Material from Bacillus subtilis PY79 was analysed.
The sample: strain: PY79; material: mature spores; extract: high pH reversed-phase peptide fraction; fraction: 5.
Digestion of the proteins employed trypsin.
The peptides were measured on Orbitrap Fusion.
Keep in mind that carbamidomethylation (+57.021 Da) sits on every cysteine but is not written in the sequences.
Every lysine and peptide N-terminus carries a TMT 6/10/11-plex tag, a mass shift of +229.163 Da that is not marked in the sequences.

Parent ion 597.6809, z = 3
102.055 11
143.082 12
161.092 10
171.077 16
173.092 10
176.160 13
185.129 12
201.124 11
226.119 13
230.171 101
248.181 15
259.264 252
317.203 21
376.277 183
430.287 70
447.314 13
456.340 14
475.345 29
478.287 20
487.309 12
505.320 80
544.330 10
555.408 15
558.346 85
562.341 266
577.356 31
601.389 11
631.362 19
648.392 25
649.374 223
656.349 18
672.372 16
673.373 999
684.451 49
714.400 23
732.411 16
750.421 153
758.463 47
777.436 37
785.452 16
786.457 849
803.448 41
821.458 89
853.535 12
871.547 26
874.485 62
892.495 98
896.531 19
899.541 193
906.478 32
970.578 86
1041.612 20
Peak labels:
mz,ion
102.055,Imm-E
143.082,int AA
173.092,int AT
185.129,int IA
230.171,whole tag
317.203,b1
376.277,y1
430.287,b2
487.309,y2-H2O
505.320,y2
544.330,y3-H2O
558.346,b3
562.341,y3
631.362,y4-H2O
649.374,y4
656.349,b4-NH3
672.372,y11-H2O++
673.373,b4
732.411,y5-H2O
750.421,y5
758.463,a5
786.457,b5
803.448,y6-H2O
821.458,y6
871.547,a6
874.485,y7-H2O
892.495,y7
899.541,b6
970.578,b7
1041.612,b8
Peptide: SIQDLIAATSGEK
Match probability: 99%
Modified residues: only the fixed ones | Calculated monoisotopic mass: 1790.0191 Da | Matched intensity: 85% | From protein: Branched-chain amino acid permease BcaP (bcaP, O07576) | Location: 10-22 | Residues whose order the peaks leave open: none